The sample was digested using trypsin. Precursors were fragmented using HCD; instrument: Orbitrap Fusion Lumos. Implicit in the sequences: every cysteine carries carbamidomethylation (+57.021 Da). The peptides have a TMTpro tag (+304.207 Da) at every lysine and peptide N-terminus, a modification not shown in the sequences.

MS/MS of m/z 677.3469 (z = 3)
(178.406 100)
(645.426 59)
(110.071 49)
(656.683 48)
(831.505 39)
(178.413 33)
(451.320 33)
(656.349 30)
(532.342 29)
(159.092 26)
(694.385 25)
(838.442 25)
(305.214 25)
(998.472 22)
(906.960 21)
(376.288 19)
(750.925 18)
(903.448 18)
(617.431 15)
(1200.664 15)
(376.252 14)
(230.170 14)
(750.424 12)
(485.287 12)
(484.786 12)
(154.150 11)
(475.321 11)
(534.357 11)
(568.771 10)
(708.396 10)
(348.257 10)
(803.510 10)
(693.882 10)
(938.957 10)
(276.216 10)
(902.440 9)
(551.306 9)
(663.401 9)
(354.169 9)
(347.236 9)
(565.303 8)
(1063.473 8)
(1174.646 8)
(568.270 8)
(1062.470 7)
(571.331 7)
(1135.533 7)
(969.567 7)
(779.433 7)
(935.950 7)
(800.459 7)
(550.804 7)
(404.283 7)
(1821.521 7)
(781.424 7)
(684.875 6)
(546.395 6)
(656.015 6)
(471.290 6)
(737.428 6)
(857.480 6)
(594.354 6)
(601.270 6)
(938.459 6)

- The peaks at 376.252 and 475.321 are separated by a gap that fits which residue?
  The gap is 99.069, which matches valine (V), residue mass 99.068.

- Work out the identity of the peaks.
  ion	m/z
immonium H	110.07
immonium W	159.09
cleaved tag	305.21
a1	348.26
b1	376.25
y1	451.32
b2	475.32
b6++	484.79
b6++ M+1	485.29
b3	532.34
y2-CH4SO	534.36
a4	617.43
b4	645.43
parent-CH4SO+++	656.02
y3-CH4SO	694.39
y4-CH4SO	781.42
a5	803.51
b5	831.51
y5-CH4SO	838.44
y5	902.44
y6-CH4SO	998.47
y6	1062.47
y6 M+1	1063.47
y7-CH4SO	1135.53

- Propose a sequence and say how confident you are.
  1) AVGIWHCGSCM(+15.99)K (prob. 99%)

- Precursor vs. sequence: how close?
  Since the calculated m/z is 677.3470, the error works out to -0.2 ppm.

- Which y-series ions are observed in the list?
  y1, y5 and y6.